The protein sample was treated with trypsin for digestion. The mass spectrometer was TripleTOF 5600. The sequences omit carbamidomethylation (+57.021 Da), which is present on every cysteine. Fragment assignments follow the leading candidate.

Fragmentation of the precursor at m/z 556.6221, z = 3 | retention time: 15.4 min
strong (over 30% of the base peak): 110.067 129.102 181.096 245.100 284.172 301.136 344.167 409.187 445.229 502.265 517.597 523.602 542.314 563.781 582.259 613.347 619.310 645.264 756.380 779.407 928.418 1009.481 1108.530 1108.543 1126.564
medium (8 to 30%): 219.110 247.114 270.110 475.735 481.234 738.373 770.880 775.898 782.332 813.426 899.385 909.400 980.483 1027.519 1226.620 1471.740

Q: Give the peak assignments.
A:
mz,ion
284.172,y2+ +HK
619.310,y5+ +ATY
756.380,y6+ +H
928.418,y8+ +GD
1126.564,y10+ +VV
563.781,y10++
1471.740,y13+ +M(ox)VV
523.602,y14+++ +P
344.167,b3+ +VPM(ox)
129.102,y1-H2O+
738.373,y6-H2O+
1009.481,y9-H2O+
1108.543,y10-H2O+
775.898,y14-H2O++

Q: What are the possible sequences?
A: VPM(ox)VVVVGDHATYHK
Conf.: almost certain